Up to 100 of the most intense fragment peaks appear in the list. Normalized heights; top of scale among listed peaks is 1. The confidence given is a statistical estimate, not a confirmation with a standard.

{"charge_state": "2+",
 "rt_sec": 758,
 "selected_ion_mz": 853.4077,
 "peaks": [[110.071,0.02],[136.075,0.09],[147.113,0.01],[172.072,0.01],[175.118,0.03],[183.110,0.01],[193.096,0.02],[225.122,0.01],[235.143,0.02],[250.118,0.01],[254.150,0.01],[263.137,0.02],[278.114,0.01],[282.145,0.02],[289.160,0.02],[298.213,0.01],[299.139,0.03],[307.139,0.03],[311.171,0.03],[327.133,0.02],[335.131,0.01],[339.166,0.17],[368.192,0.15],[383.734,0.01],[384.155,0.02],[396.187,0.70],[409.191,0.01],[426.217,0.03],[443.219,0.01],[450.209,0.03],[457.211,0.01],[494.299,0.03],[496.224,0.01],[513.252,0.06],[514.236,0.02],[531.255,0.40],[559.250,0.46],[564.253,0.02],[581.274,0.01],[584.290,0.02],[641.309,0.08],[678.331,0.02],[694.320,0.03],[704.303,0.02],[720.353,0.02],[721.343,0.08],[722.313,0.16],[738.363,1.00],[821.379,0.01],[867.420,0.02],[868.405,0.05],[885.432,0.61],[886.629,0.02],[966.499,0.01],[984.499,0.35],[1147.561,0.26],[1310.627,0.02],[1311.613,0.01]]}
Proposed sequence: (pyro)-QLGGGYYVFPGASHNR
Est. probability: 0.99
Matched intensity: 95% | Cleavages seen: 14 of 15 | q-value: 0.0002
Matched peaks: 175.12: y1 | 289.16: y2 | 426.22: y3 | 513.25: y4 | 584.29: y5 | 641.31: y6 | 738.36: y7 | 885.43: y8 | 443.22: y8++ | 984.50: y9 | 1147.56: y10 | 1310.63: y11 | 225.12: b2 | 282.15: b3 | 339.17: b4 | 396.19: b5 | 559.25: b6 | 722.31: b7 | 821.38: b8 | 409.19: y3-NH3 | 496.22: y4-NH3 | 720.35: y7-H2O | 721.34: y7-NH3 | 867.42: y8-H2O | 868.41: y8-NH3 | 704.30: b7-H2O | 254.15: a3 | 311.17: a4 | 368.19: a5 | 531.26: a6 | 694.32: a7 | 172.07: internal-GGG | 235.14: internal-YV-CO | 263.14: internal-YV | 278.11: internal-GGY | 299.14: internal-YY-CO | 327.13: internal-YY | 384.16: internal-GYY | 450.21: internal-PGASH | 564.25: internal-PGASHN | 110.07: imm H | 136.08: imm Y

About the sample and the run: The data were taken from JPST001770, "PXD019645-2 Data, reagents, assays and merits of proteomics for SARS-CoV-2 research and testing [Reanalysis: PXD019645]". Protein digestion was performed with trypsin. Note that the instrument was Orbitrap Fusion Lumos.